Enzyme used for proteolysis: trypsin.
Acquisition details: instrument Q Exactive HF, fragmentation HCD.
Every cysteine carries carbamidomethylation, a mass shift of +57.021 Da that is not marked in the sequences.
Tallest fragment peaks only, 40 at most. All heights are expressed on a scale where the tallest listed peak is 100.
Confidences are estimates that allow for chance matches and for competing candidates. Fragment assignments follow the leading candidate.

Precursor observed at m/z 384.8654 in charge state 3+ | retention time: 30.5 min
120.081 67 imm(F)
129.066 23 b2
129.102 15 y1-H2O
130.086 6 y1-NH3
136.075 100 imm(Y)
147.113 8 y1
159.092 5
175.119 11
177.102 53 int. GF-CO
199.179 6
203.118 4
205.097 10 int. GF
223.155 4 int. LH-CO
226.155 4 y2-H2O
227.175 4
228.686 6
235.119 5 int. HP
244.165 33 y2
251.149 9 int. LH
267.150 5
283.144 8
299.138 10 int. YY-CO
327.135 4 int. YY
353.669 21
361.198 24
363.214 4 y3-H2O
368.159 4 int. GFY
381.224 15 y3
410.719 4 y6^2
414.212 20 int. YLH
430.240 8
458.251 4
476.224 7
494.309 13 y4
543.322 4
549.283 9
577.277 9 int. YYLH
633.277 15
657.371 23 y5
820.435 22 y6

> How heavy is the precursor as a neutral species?
With 1.00728 as the proton mass, (m/z − 1.00728) × 3 = 1151.574 Da.

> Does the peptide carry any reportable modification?
No, none to report.

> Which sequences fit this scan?
GAGFYYLHPK
Match confidence: 0.99